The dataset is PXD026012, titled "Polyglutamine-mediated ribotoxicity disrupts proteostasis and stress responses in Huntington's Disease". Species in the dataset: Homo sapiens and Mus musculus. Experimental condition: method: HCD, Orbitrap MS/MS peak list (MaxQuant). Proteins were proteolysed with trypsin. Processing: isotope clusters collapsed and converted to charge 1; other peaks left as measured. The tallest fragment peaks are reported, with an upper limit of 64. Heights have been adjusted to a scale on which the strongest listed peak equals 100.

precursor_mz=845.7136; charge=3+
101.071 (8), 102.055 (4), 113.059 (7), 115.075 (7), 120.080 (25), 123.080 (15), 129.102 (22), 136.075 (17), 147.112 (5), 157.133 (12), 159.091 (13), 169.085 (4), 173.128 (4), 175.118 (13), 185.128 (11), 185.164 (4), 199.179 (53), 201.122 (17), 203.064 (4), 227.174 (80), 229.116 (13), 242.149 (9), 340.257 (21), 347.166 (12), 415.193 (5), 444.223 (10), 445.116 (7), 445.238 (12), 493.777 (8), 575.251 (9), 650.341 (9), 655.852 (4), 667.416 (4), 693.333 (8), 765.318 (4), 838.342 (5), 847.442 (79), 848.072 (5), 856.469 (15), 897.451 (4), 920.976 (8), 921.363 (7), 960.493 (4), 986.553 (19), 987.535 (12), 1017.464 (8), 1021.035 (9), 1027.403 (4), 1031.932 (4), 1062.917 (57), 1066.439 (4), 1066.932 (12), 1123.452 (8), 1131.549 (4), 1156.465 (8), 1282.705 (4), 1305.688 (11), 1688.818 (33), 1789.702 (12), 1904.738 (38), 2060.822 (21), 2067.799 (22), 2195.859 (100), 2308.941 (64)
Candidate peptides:
* LLLAGYDDFNC[Carbamidomethyl]NIW[Dioxidation]DAM[Oxidation]KGDR (long shot, 35%)
What each peak is:
101.071 8 ?
102.055 4 ?
113.059 7 ?
115.075 7 ?
120.080 25 Imm-F
123.080 15 ?
129.102 22 ?
136.075 17 Imm-Y
147.112 5 ?
157.133 12 internal LA-CO
159.091 13 Imm-W
169.085 4 ?
173.128 4 ?
175.118 13 y1
185.128 11 internal LA
185.164 4 ?
199.179 53 a2
201.122 17 ?
203.064 4 ?
227.174 80 b2
229.116 13 ?
242.149 9 internal LAG
340.257 21 b3
347.166 12 y3
415.193 5 ?
444.223 10 ?
445.116 7 ?
445.238 12 ?
493.777 8 ?
575.251 9 ?
650.341 9 ?
655.852 4 ?
667.416 4 ?
693.333 8 y6
765.318 4 ?
838.342 5 ?
847.442 79 ?
848.072 5 ?
856.469 15 ?
897.451 4 ?
920.976 8 ?
921.363 7 ?
960.493 4 ?
986.553 19 ?
987.535 12 ?
1017.464 8 ?
1021.035 9 ?
1027.403 4 ?
1031.932 4 ?
1062.917 57 y17++
1066.439 4 ?
1066.932 12 ?
1123.452 8 ?
1131.549 4 ?
1156.465 8 ?
1282.705 4 ?
1305.688 11 ?
1688.818 33 ?
1789.702 12 y14
1904.738 38 y15
2060.822 21 y17-CH4SO
2067.799 22 y16
2195.859 100 y18
2308.941 64 y19